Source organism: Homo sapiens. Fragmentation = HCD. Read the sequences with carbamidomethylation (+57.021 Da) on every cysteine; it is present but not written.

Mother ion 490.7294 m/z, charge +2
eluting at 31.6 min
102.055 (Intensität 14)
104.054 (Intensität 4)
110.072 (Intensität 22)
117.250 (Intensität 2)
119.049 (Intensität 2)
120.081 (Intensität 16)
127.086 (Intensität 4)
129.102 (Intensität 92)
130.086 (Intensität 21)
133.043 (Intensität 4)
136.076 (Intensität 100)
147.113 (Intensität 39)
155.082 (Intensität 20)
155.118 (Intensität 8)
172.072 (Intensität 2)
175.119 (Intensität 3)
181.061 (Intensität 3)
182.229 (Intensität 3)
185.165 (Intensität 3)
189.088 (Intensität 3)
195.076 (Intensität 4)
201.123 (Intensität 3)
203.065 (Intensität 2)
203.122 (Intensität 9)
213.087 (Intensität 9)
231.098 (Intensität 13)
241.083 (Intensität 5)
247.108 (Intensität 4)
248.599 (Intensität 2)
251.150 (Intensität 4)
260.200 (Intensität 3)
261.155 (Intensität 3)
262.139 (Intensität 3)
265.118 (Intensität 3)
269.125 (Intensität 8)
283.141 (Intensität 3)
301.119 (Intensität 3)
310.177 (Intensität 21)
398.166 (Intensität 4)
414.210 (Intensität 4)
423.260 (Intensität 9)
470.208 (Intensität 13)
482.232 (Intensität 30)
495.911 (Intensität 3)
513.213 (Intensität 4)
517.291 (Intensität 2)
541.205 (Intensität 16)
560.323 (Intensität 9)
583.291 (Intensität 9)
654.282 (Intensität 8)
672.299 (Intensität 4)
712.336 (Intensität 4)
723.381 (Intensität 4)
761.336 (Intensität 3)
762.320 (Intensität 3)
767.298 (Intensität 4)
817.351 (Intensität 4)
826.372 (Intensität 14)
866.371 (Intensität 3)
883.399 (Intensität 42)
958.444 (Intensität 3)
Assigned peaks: y1 +K at 147.113, y2 +Y at 310.177, y3 +C at 470.208, y4 +L at 583.291, y5 +E at 712.336, y6 +N at 826.372, y7 +G at 883.399, b2 +PG at 155.082, b3 +N at 269.125, b4 +E at 398.166, y1-H2O at 129.102, y1-NH3 at 130.086, y7-NH3 at 866.371, a2 at 127.086, internal GN at 172.072, imm E at 102.055, imm C(cam) at 133.043, imm Y at 136.076
Rank 1: PGNELCYK [high]
Bonds covered: 7 of 7 | Taxon: Homo sapiens | Neutral mass: 979.444 Da